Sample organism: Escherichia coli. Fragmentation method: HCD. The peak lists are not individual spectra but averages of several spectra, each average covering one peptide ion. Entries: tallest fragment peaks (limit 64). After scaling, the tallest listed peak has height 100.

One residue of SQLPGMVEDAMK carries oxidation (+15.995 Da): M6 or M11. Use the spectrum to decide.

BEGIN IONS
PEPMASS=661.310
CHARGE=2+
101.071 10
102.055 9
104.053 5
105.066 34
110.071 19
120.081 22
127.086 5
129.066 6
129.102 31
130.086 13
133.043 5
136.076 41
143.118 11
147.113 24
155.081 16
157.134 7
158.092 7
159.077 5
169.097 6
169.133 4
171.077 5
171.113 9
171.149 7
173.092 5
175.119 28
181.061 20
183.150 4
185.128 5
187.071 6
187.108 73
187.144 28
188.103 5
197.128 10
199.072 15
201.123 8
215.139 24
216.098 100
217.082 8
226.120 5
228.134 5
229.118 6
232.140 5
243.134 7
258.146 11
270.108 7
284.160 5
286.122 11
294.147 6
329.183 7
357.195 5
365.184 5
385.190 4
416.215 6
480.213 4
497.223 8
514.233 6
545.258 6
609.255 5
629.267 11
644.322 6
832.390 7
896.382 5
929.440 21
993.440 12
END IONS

M11 is the site: SQLPGMVEDAM[Oxidation]K. y2 at 294.147, y3 at 365.184 and y5 at 609.255: consistent with M11, not with M6.

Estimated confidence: 99%
Explained peaks:
  101.071 Imm-Q
  102.055 Imm-E
  104.053 Imm-M
  129.102 y1-18
  130.086 y1-17
  147.113 y1
  188.103 a2
  199.072 b2-17
  216.098 b2
  286.122 int PGM
  294.147 y2
  329.183 b3
  365.184 y3
  385.190 int PGMV
  416.215 y4-64
  480.213 y4
  497.223 y9^2+
  514.233 int PGMVE
  545.258 y10-17^2+
  609.255 y5
  629.267 int PGMVED
  644.322 y6-64
  832.390 y8-64
  896.382 y8
  929.440 y9-64
  993.440 y9